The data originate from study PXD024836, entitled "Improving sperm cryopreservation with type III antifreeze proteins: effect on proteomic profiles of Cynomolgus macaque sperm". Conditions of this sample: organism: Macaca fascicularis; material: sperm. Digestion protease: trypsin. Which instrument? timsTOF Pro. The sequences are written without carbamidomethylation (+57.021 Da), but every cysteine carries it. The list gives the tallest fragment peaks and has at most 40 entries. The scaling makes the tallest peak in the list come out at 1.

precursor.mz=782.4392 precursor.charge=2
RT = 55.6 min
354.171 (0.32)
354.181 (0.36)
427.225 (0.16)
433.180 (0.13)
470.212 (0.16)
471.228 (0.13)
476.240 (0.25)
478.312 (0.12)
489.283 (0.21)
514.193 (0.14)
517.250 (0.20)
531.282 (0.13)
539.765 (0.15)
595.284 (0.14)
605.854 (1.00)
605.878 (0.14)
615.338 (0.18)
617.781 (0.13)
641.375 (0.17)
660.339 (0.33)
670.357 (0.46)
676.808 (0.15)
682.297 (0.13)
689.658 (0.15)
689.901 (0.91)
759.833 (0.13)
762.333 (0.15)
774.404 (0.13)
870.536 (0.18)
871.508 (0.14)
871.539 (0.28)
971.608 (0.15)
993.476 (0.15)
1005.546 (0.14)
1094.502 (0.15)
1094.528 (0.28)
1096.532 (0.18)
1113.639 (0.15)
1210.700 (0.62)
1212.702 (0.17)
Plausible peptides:
* ANPAPGSVILLENLR - 90%
Mass error: -9.1 ppm; Explained intensity: 39%; Bonds covered: 7 of 14; Specificity: one end was not made by the enzyme
Assigned peaks:
- b4, 354.181
- y4, 531.282
- b7, 595.284
- y11(2+), 605.854
- y12(2+), 641.375
- y13(2+), 689.901
- y7, 870.536
- y10, 1113.639
- y11, 1210.700